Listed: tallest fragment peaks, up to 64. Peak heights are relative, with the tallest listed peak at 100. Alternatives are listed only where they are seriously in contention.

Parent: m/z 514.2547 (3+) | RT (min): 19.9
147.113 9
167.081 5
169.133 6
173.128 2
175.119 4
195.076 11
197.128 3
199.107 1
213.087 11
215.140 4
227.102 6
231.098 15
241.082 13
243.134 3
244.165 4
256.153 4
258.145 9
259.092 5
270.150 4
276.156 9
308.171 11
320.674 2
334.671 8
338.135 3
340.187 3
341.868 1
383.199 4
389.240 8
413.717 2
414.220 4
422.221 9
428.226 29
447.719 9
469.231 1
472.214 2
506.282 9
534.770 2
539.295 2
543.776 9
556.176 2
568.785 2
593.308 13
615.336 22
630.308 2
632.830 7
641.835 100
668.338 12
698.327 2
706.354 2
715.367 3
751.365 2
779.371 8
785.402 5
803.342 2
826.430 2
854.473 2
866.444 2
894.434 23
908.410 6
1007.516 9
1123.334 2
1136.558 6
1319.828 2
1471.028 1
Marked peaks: 147.11 (y1+ +K), 276.16 (y2+ +E), 389.24 (y3+ +I), 615.34 (y5+ +PE), 308.17 (y5++), 543.78 (y9++), 593.31 (y10++ +V), 641.84 (y11++ +P), 428.23 (y11+++), 706.35 (y12++ +E), 259.09 (b2+ +EE), 668.34 (b6+), 334.67 (b6++), 258.15 (y2-H2O+), 534.77 (y9-H2O++), 632.83 (y11-H2O++), 241.08 (b2-H2O+), 338.14 (b3-H2O+), 779.37 (b7-H2O+), 908.41 (b8-H2O+), 231.10 (a2+), 169.13 (PV-CO internal), 197.13 (PV internal), 199.11 (EP-CO internal), 215.14 (EI-CO internal), 227.10 (EP internal), 243.13 (EI internal), 340.19 (PEI internal), 469.23 (EPEI internal), 472.21 (RGEE internal), 539.30 (PVRGE internal)
Peptide: EEPVRGEEPEIEK 99%
Mods: none
Chemical formula: C65H105N17O26
Precursor mass error: +0.4 ppm
Share of listed intensity explained: 69%
Bonds covered: 9 of 12
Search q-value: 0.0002
Measured neutral mass: 1539.742 Da

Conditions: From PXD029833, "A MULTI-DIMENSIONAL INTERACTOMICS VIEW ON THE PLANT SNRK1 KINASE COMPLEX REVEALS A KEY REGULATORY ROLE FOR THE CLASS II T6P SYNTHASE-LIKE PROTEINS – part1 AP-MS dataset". organism=Arabidopsis thaliana. Proteins were digested with trypsin.